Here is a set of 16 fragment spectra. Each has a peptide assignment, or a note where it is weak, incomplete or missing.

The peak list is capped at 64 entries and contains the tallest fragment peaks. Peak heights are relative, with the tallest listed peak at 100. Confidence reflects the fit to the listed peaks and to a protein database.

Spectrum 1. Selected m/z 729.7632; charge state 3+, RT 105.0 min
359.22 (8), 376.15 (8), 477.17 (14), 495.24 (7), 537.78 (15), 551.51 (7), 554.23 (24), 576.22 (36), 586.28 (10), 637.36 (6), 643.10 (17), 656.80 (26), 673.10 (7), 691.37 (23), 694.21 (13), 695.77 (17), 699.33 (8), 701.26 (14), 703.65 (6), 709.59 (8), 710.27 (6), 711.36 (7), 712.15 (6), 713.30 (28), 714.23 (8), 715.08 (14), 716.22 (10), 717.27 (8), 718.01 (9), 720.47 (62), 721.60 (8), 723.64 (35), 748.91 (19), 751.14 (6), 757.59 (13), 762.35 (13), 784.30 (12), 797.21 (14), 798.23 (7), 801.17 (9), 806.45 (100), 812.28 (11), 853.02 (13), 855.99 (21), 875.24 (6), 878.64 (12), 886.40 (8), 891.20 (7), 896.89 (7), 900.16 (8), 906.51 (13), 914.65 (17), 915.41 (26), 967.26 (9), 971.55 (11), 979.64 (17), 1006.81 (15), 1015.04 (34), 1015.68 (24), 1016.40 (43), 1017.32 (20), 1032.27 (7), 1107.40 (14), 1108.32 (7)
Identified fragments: -
Best hit: not identified

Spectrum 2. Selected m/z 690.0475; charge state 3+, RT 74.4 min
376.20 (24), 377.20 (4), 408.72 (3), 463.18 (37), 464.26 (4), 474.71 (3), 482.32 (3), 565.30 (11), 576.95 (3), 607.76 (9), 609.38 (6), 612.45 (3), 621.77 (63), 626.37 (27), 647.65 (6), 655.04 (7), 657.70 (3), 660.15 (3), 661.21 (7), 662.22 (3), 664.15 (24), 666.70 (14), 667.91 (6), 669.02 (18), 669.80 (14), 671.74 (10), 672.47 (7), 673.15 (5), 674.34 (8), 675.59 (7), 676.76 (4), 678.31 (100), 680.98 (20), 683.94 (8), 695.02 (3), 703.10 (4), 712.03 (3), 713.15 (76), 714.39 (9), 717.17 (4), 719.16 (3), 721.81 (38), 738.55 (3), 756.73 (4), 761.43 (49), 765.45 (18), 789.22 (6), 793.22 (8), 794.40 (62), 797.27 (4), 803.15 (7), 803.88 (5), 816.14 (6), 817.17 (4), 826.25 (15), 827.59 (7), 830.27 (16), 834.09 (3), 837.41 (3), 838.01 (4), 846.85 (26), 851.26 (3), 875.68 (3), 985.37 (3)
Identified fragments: 376.20 is y1 +K[TMT6plex], 463.18 is y2 +S, 626.37 is y3 +Y, 713.15 is y4 +S, 826.25 is y5 +I, 797.27 is b5, 565.30 is b7^2+ +NW[Dioxidation], 621.77 is b8^2+ +L, 678.31 is b9^2+ +I, 721.81 is b10^2+ +S, 846.85 is b12^2+ +YS, 794.40 is b11-H2O^2+, 377.20 is y1 13C, 464.26 is y2 13C
Best hit: [TMT6plex]-HFPSVNW[Dioxidation]LISYSK[TMT6plex]
Match probability: 0.80
Other possibilities: none of these (0.20)

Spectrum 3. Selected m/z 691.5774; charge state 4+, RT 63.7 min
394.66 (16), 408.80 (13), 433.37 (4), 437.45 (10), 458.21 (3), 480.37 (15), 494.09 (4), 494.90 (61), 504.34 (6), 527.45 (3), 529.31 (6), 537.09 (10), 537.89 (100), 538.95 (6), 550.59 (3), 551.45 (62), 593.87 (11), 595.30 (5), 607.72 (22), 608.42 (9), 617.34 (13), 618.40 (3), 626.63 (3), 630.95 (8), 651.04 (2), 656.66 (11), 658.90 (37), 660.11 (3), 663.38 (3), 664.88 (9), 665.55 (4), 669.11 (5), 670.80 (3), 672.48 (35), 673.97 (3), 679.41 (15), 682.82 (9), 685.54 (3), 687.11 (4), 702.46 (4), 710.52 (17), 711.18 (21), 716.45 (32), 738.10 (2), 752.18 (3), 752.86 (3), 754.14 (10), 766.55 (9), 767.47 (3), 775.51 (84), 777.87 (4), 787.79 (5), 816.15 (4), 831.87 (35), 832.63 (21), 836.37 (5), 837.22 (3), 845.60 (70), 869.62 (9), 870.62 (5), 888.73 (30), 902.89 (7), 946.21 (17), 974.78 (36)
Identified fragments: -
Best hit: unknown

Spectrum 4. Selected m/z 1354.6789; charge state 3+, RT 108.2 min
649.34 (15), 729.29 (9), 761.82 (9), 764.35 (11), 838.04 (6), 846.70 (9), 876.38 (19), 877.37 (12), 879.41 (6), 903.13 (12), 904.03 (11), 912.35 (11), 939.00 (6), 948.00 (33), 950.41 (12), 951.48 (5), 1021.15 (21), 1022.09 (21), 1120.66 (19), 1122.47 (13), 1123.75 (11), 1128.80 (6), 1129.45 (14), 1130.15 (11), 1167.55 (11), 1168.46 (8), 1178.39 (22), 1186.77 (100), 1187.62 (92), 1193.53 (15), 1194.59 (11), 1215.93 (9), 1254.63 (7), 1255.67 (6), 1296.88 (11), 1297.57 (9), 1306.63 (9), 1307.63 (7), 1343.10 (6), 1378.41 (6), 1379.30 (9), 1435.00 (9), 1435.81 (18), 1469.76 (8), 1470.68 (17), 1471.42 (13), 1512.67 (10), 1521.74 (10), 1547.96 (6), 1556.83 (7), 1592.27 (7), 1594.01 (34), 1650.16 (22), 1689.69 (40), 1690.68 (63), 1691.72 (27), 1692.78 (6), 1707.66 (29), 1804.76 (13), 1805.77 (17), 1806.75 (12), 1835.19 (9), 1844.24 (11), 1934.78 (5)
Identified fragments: 649.34 is y4, 764.35 is y5 +D, 879.41 is y6 +D, 950.41 is y7 +A, 1122.47 is y9 +TA, 1193.53 is y10 +A, 1306.63 is y11 +L, 1469.76 is y12 +Y, 1689.69 is y14 +GY, 1804.76 is y15 +N[Deamidated], 729.29 is b5, 876.38 is b6 +F, 1167.55 is b9 +PGH, 1254.63 is b10 +S, 1521.74 is b13 +GPI, 761.82 is b13^2+, 912.35 is b16^2+ +TSI, 948.00 is b17^2+ +A, 1021.15 is b18^2+ +F, 1129.45 is b20^2+ +SE, 1186.77 is b21^2+ +N[Deamidated], 1296.88 is b23^2+ +GY, 1435.00 is b25^2+ +YL, 1470.68 is b26^2+ +A, 1592.27 is b29^2+ +TAA, 1805.77 is b16-NH3, 903.13 is y15^2+ or b16-H2O^2+, 877.37 is b6 13C, 951.48 is y7 13C, 1168.46 is b9 13C, 1194.59 is y10 13C, 1255.67 is b10 13C, 1307.63 is y11 13C, 1806.75 is b16-NH3 13C
Best hit: [TMT6plex]-TNVANFPGHSGPITSIAFSEN[Deamidated]GYYLATAADDSSVK[TMT6plex] as its M+1 isotope
Match probability: 0.70
Other possibilities: [TMT6plex]-TN[Deamidated]VANFPGHSGPITSIAFSENGYYLATAADDSSVK[TMT6plex] as its M+1 isotope (0.10); [TMT6plex]-TNVAN[Deamidated]FPGHSGPITSIAFSENGYYLATAADDSSVK[TMT6plex] as its M+1 isotope (0.10)
Protein match: Pre-mRNA-processing factor 19 (Prpf19, Q99KP6)

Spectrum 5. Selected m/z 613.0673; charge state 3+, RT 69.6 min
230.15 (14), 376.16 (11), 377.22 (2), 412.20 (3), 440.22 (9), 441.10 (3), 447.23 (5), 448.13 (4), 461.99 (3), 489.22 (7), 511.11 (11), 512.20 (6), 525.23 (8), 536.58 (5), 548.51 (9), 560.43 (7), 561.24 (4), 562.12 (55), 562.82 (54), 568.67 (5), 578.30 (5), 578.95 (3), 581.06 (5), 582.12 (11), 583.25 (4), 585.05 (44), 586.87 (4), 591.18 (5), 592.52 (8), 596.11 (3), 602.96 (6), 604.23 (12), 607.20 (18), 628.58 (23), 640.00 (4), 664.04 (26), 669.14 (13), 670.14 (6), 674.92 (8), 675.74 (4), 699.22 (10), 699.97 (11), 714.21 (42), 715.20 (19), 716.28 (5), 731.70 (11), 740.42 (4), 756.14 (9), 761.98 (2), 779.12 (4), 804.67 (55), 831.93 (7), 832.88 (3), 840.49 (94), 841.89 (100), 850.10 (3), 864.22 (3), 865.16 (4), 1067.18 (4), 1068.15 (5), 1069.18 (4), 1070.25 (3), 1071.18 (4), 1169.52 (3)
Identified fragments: 376.16 is y1 +K[TMT6plex], 489.22 is y2 +L, 714.21 is y5 +PGA, 585.05 is y7^2+ +PK[TMT6plex], 628.58 is y8^2+ +S, 664.04 is y9^2+ +A, 699.22 is y10^2+ +A, 756.14 is y11^2+ +L, 440.22 is b2 +[TMT6plex]-PL, 511.11 is b3 +A, 582.12 is b4 +A, 669.14 is b5 +S, 562.12 is b7^2+ +PK[TMT6plex], 674.92 is b10^2+ +PGA, 731.70 is b11^2+ +L, 412.20 is a2, 607.20 is p-H2O^3+, 377.22 is y1 13C, 441.10 is b2 13C, 583.25 is b4 13C, 670.14 is b5 13C, 715.20 is y5 13C
Best hit: [TMT6plex]-PLAASPK[TMT6plex]PGALK[TMT6plex]
Match probability: 0.99
Chemical formula: C77[13C]12H152N17[15N]3O20
Protein match: Microtubule-associated protein 1B (Map1b, P14873)

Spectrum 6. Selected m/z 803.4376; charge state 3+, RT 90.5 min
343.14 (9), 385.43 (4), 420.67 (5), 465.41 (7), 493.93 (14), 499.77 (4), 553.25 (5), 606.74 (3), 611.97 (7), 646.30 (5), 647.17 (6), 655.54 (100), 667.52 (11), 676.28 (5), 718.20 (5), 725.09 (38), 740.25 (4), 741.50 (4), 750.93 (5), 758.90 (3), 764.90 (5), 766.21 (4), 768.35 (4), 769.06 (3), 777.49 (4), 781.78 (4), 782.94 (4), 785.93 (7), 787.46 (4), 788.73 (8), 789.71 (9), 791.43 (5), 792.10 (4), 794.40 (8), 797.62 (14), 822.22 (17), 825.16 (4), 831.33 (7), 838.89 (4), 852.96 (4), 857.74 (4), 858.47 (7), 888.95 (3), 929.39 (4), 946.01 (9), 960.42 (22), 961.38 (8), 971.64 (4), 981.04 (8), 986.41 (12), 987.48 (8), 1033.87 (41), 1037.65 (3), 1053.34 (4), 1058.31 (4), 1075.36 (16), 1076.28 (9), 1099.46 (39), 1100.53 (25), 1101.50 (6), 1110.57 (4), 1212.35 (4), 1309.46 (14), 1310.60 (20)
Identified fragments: 647.17 is y5, 718.20 is y6 +A, 831.33 is y7 +I, 960.42 is y8 +E, 1075.36 is y9 +N[Deamidated], 1212.35 is y10 +H, 606.74 is y10^2+, 1309.46 is y11 +P, 655.54 is y11^2+, 740.25 is y13^2+ +GL, 1033.87 is y19^2+, 343.14 is b1 +[TMT6plex]-I, 553.25 is b3 +PI, 787.46 is b5 +FS, 858.47 is b6 +A, 929.39 is b7 +A, 986.41 is b8 +G, 1099.46 is b9 +L, 667.52 is b11^2+ +PH, 725.09 is b12^2+ +N[Deamidated], 789.71 is b13^2+ +E, 981.04 is b17^2+, 1037.65 is b18^2+ +I, 1058.31 is y9-NH3, 493.93 is y13^3+ or b8^2+, 797.62 is p-H2O^3+, 961.38 is y8 13C, 987.48 is b8 13C, 1076.28 is y9 13C, 1100.53 is b9 13C
Best hit: [TMT6plex]-IPIFSAAGLPHN[Deamidated]EIAAQIC[Carbamidomethyl]R
Match probability: 0.99
Chemical formula: C105[13C]4H175N28[15N]O30S

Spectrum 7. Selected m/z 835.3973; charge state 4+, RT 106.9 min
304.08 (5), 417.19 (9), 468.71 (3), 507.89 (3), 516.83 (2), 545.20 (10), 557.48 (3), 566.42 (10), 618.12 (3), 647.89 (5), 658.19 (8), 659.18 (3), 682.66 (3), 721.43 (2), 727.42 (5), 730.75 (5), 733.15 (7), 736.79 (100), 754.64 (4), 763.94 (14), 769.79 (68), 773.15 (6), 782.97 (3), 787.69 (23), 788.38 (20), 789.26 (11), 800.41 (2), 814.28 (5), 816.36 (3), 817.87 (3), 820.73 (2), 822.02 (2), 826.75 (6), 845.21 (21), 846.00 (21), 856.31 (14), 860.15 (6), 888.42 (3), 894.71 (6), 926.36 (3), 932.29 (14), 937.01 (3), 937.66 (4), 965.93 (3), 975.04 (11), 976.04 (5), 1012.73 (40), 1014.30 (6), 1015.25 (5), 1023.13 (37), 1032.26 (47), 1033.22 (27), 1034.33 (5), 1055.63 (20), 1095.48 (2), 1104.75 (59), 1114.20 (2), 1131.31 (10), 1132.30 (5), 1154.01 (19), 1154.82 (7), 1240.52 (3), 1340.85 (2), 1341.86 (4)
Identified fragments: -
Best hit: none found

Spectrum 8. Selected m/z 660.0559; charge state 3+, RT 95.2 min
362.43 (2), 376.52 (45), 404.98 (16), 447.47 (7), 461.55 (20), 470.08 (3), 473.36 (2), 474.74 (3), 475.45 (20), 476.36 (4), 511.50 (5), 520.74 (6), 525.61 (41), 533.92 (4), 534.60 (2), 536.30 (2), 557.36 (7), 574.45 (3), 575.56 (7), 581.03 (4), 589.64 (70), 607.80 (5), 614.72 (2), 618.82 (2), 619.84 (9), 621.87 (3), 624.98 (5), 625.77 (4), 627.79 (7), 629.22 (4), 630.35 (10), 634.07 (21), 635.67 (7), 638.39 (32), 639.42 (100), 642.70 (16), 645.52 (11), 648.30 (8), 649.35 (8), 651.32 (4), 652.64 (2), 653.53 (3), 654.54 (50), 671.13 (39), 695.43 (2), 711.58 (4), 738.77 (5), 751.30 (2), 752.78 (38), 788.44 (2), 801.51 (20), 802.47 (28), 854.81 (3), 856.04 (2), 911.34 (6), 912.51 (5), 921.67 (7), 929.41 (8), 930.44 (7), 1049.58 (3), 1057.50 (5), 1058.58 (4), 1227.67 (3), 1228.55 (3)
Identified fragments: 475.45 is y2 +VK[TMT6plex], 638.39 is y3 +Y, 801.51 is y4 +Y, 1057.50 is y6 +QQ, 1227.67 is y8 +GL, 711.58 is y9^2+ +H[Carbamidomethyl], 557.36 is b3 +[TMT6plex]-LTL, 404.98 is b5^2+ +H[Carbamidomethyl]G, 921.67 is b6 +L, 461.55 is b6^2+, 1049.58 is b7 +Q, 525.61 is b7^2+, 589.64 is b8^2+ +Q, 671.13 is b9^2+ +Y, 752.78 is b10^2+ +Y, 376.52 is y1 or b4^2+, 654.54 is p-H2O^3+, 476.36 is y2 13C, 1058.58 is y6 13C, 1228.55 is y8 13C
Best hit: [TMT6plex]-LTLH[Carbamidomethyl]GLQQYYVK[TMT6plex]
Match probability: 0.75
Other possibilities: none of these (0.25)

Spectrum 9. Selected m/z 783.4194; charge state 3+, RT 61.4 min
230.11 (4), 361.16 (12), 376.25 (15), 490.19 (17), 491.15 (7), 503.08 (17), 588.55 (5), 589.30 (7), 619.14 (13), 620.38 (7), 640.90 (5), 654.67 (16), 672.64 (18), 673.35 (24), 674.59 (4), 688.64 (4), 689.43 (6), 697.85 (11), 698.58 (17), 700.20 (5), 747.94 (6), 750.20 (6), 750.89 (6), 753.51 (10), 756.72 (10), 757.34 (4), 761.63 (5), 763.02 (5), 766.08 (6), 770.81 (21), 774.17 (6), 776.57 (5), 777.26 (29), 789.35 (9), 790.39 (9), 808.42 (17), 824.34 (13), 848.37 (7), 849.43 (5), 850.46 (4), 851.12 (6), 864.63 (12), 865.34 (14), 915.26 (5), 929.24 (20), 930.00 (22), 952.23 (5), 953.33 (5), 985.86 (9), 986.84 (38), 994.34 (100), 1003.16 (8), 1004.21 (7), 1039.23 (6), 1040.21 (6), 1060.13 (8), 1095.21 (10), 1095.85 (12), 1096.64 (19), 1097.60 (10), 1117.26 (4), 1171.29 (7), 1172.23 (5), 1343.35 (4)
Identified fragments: 376.25 is y1 +K[TMT6plex], 848.37 is y5, 503.08 is y6^2+ +R, 673.35 is y9^2+ +NPE, 824.34 is y12^2+ +SSE, 994.34 is y15^2+ +PIE, 361.16 is b1 +[TMT6plex]-M, 700.20 is b4 +PIE, 929.24 is b14^2+, 986.84 is b15^2+ +D, 777.26 is p-H2O^3+
Best hit: [TMT6plex]-MPIESSENPERPFLDK[TMT6plex] as its M+1 isotope
Match probability: 0.98
Chemical formula: C98[13C]8H169N23[15N]2O32S
Protein match: Cyclin-T1 (Ccnt1, Q9QWV9)

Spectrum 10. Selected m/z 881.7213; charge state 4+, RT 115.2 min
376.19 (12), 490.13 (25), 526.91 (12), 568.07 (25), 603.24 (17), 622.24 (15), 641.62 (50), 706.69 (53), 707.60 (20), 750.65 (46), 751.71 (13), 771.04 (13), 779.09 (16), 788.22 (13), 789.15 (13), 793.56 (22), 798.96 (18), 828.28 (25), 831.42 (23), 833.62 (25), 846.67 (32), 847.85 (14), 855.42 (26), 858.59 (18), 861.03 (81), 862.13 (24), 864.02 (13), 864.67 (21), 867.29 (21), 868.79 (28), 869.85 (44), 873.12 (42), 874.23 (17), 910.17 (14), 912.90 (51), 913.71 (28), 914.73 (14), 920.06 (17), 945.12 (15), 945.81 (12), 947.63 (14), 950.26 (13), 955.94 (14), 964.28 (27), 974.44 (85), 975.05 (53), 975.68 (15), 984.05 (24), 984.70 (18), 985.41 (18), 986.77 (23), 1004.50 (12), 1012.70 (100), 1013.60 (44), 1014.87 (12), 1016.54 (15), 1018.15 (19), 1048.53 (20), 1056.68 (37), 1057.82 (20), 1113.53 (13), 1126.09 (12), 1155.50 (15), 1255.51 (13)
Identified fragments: 376.19 is y1 +K[TMT6plex], 490.13 is y2 +N, 603.24 is y3 +I, 955.94 is y15^2+, 984.70 is y16^2+ +G, 1056.68 is y18^2+ +SG, 1113.53 is y19^2+ +L, 750.65 is b13^2+, 1255.51 is b23^2+
Best hit: [TMT6plex]-TVPPAVTGVTFLSGGQSEEEASINLNAINK[TMT6plex] + a sodium ion in place of a proton (+21.982 Da) (site open)
Match probability: 0.40
Other possibilities: none of these (0.60)

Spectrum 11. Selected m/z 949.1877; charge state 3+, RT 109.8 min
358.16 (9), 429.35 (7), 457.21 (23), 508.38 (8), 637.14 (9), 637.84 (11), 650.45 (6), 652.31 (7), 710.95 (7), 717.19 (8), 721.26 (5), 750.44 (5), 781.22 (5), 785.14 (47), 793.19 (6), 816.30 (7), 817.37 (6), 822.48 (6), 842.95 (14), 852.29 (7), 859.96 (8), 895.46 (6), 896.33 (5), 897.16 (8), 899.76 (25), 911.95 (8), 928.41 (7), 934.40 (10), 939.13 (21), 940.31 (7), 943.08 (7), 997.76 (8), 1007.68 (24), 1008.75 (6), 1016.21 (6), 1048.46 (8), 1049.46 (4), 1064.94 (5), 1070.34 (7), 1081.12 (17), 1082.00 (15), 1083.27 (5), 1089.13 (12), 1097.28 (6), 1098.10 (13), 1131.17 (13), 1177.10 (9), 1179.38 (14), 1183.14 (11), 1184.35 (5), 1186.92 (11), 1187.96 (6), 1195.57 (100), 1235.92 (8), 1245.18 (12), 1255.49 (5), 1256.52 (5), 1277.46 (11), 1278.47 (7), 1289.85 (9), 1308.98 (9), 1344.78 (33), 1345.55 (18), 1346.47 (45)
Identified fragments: -
Best hit: no peptide assigned

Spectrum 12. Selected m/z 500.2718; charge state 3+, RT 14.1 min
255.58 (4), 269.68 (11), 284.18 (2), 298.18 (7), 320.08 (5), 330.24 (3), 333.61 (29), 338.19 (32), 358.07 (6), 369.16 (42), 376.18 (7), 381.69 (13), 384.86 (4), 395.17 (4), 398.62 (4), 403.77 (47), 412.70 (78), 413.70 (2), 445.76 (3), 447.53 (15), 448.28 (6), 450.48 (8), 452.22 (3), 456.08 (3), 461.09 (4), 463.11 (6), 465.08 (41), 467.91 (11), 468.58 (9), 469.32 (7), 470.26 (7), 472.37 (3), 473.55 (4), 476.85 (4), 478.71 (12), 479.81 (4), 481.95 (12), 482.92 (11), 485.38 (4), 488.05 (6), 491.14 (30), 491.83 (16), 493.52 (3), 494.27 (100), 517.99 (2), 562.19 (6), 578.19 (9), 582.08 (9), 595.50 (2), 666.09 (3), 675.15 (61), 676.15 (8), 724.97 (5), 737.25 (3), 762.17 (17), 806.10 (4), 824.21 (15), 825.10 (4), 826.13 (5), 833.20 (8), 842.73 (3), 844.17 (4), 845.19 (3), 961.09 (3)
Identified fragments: 376.18 is y1 +K[TMT6plex], 491.14 is y2 +D, 578.19 is y3 +S, 675.15 is y4 +P, 338.19 is y4^2+, 762.17 is y5 +S, 381.69 is y5^2+, 833.20 is y6 +A, 269.68 is b3^2+ +[TMT6plex]-GGH[Carbamidomethyl], 666.09 is b5 +GA, 333.61 is b5^2+, 737.25 is b6 +A, 369.16 is b6^2+, 824.21 is b7 +S, 412.70 is b7^2+, 461.09 is b8^2+ +P, 562.19 is b10^2+ +SD, 358.07 is y1-H2O, 403.77 is b7-H2O^2+, 494.27 is p-H2O^3+, 676.15 is y4 13C, 825.10 is b7 13C
Best hit: [TMT6plex]-GGH[Carbamidomethyl]GAASPSDK[TMT6plex]
Match probability: 0.70
Other possibilities: none of these (0.30)

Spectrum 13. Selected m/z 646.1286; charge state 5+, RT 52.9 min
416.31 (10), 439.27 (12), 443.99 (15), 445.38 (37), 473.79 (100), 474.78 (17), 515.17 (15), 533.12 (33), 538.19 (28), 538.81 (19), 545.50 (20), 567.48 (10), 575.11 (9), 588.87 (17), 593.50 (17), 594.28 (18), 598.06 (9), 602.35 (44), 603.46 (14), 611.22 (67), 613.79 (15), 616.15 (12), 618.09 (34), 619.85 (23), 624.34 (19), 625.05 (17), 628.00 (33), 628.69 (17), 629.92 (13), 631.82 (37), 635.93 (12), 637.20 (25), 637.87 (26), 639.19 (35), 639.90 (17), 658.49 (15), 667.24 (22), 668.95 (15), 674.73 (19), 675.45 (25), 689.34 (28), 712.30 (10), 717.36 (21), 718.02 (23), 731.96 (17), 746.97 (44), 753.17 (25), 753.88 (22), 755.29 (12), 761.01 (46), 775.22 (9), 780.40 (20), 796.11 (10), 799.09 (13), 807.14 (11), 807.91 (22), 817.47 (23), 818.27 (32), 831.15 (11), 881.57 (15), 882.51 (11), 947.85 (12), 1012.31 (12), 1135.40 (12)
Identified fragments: 445.38 is y7^2+, 473.79 is y8^2+ +G, 731.96 is y12^2+, 658.49 is b2 +[TMT6plex]-K[TMT6plex]A, 818.27 is b12^2+
Best hit: [TMT6plex]-K[TMT6plex]AGPLGGSSYEEEEEEEGGGGGERK[TMT6plex] as its M+1 isotope
Match probability: 0.99
Chemical formula: C127[13C]12H220N33[15N]3O51
Protein match: Nectin-1 (Nectin1, Q9JKF6)

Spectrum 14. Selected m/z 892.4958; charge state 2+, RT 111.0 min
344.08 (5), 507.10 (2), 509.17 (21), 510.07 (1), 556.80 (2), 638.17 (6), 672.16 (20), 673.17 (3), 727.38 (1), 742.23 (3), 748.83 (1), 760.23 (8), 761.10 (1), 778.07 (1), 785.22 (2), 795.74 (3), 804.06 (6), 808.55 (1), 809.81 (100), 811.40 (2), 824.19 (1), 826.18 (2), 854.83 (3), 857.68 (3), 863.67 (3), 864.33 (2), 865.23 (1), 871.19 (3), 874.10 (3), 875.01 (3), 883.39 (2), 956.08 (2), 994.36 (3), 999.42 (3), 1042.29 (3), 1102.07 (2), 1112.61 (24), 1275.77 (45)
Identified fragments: 509.17 is y4, 672.16 is y5 +Y, 1042.29 is y8 +EQI, 742.23 is b6, 871.19 is b7 +E, 999.42 is b8 +Q, 1112.61 is b9 +I, 1275.77 is b10 +Y, 510.07 is y4 13C, 673.17 is y5 13C
Best hit: [TMT6plex]-AVATAVEQIYPFVF
Match probability: 0.90
Chemical formula: C84[13C]4H131N16[15N]O22
Protein match: TATA box-binding protein-like 1 (Tbpl1, P62340)
Termini: one end was not made by the enzyme

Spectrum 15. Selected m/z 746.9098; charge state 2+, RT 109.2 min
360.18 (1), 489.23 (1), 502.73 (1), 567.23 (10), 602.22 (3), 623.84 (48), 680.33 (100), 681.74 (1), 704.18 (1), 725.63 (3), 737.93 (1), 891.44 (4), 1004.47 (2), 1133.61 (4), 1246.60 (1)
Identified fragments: 360.18 is y3 +LLD, 489.23 is y4 +E, 602.22 is y5 +L, 891.44 is b6, 1004.47 is b7 +L, 1133.61 is b8 +E, 567.23 is b8^2+, 1246.60 is b9 +L
Best hit: [TMT6plex]-SIC[Carbamidomethyl]TTVLELLD
Match probability: 0.90
Chemical formula: C62[13C]4H114N13[15N]O22S
Protein match: 14-3-3 protein theta (Ywhaq, P68254)
Termini: one end was not made by the enzyme

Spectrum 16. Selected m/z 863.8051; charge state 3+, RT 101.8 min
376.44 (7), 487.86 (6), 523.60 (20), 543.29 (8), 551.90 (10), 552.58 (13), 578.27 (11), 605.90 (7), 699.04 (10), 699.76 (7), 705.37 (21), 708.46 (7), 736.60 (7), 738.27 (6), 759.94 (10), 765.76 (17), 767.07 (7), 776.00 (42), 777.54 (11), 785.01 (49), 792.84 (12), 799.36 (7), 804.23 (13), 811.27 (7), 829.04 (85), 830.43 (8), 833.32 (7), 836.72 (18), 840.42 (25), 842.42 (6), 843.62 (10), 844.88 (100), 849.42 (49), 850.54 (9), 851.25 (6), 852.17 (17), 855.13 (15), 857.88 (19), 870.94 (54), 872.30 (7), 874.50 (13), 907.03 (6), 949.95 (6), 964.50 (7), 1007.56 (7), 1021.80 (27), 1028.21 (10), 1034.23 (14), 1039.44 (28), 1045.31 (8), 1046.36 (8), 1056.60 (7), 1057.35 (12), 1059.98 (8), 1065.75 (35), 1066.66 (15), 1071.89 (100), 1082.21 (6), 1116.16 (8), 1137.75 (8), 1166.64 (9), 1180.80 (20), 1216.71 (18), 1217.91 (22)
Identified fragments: 578.27 is y3 +TTK[TMT6plex], 849.42 is y6 +GTI, 964.50 is y7 +D, 776.00 is y10^2+ +K[TMT6plex]D[Carbamidomethyl]G, 833.32 is y11^2+ +D, 907.03 is y12^2+ +F, 1116.16 is y16^2+, 777.54 is b5, 1039.44 is b7 +FD, 699.04 is b8^2+ +K[TMT6plex], 785.01 is b9^2+ +D[Carbamidomethyl], 870.94 is b11^2+ +GD, 949.95 is b13^2+ +GT, 1057.35 is b15^2+ +IT, 767.07 is y10-H2O^2+, 857.88 is p-H2O^3+, 850.54 is y6 13C
Best hit: [TMT6plex]-EAFSLFDK[TMT6plex]D[Carbamidomethyl]GDGTITTK[TMT6plex]
Match probability: 0.70
Other possibilities: none of these (0.30)

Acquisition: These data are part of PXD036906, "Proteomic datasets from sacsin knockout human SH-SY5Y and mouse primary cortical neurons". Organism: Mus musculus. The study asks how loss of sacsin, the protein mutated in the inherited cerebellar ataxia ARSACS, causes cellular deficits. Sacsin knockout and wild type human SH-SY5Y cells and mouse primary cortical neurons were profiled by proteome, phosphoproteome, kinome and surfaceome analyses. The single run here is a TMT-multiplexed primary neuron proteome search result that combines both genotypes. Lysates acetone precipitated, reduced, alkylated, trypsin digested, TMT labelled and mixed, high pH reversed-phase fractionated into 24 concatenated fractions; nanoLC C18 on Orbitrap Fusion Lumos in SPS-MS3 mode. Digest: trypsin. The fragmentation method was CID. Fragment masses are of low resolution, good to about 0.5 m/z.